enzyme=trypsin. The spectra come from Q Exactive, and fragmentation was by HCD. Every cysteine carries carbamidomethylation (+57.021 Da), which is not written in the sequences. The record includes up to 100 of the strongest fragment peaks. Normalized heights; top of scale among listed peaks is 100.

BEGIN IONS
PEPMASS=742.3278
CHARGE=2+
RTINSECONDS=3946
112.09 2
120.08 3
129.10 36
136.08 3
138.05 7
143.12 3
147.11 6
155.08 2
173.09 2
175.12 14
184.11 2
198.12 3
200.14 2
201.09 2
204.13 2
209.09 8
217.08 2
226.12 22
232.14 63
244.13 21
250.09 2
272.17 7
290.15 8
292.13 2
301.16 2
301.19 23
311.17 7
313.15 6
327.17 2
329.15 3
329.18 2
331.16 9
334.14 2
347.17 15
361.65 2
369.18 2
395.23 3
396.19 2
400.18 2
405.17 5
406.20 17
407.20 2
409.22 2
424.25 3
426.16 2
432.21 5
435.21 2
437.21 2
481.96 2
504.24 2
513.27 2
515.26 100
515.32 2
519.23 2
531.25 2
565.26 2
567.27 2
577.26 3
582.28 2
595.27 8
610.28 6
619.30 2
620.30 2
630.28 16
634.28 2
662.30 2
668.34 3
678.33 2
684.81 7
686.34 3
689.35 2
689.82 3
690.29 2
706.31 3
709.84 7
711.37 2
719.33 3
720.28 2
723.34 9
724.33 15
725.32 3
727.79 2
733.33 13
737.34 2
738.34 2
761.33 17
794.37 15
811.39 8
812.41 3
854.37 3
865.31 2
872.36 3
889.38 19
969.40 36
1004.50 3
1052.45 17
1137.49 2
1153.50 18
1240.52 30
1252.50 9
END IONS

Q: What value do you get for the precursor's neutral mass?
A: Applying (m/z − 1.00728) × 2 yields 1482.641 Da.

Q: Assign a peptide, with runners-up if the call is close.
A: DKSTYQMDPAN(deam)GR - secure, 99%

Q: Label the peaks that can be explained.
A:
y5 515.26
y2 232.14
b8 969.40
y11 1240.52
b2-H2O 226.12
b2 244.13
y8 889.38
y10 1153.50
y9 1052.45
y7 761.33
y6 630.28
y3 347.17
y1 175.12
precursor-H2O(2+) 733.33
b11 1252.50
b3 331.16
b5 595.27
y12(2+) 684.81
b3-H2O 313.15
b4 432.21
b7 854.37
Y immonium 136.08
y8-NH3 872.36
b6-NH3 706.31
R-NH3 immonium 112.09
b10 1137.49
YQ internal 292.13

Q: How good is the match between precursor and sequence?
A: The theoretical value, m/z 742.3277, yields a relative error of +0.1 ppm.

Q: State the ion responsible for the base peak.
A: The ion y5 accounts for m/z 515.26: the last 5 residues (PANGR), charge 1+.

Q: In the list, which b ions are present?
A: b2, b3, b4, b5, b7, b8, b10 and b11.

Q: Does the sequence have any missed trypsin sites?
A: 1, after K2.